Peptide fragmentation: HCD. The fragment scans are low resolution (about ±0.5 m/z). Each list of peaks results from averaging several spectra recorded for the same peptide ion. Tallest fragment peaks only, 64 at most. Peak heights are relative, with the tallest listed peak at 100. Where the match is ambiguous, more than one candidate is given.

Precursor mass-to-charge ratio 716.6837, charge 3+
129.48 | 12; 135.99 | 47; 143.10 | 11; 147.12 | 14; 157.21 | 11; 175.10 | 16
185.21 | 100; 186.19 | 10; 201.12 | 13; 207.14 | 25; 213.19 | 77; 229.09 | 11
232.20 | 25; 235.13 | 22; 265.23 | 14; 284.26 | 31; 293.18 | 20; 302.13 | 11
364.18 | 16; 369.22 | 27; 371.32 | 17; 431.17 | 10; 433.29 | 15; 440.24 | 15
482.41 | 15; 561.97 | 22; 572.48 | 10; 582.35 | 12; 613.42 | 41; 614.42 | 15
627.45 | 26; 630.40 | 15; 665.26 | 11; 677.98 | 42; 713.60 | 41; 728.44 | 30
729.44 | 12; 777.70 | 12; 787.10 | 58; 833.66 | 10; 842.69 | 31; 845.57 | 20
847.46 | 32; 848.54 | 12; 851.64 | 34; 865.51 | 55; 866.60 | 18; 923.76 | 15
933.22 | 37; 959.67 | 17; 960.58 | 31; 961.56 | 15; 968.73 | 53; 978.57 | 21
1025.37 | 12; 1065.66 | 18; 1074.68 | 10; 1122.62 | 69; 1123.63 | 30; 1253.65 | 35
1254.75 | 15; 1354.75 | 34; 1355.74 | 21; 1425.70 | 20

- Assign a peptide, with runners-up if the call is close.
  VLAYEFATMGSLHDMLHGR, firm

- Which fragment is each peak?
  {"175.10": "y(1)", "232.20": "y(2)", "369.22": "y(3)", "482.41": "y(4)", "613.42": "y(5)", "728.44": "y(6)", "865.51": "y(7)", "433.29": "y(7)++", "978.57": "y(8)", "1065.66": "y(9)", "1122.62": "y(10)", "561.97": "y(10)++", "1253.65": "y(11)", "627.45": "y(11)++", "1354.75": "y(12)", "677.98": "y(12)++", "1425.70": "y(13)", "713.60": "y(13)++", "787.10": "y(14)++", "851.64": "y(15)++", "933.22": "y(16)++", "968.73": "y(17)++", "1025.37": "y(18)++", "213.19": "b(2)", "284.26": "b(3)", "157.21": "y(1)-H2O", "847.46": "y(7)-H2O", "960.58": "y(8)-H2O", "185.21": "a(2)", "135.99": "imm(Y)", "614.42": "y(5) M+1", "729.44": "y(6) M+1", "848.54": "y(7)-H2O M+1", "866.60": "y(7) M+1", "1123.63": "y(10) M+1", "1254.75": "y(11) M+1", "1355.74": "y(12) M+1"}

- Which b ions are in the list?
  b2 and b3.

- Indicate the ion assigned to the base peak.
  What appears at m/z 185.21 is a(2), namely the first 2 residues (VL), charge 1+, minus CO.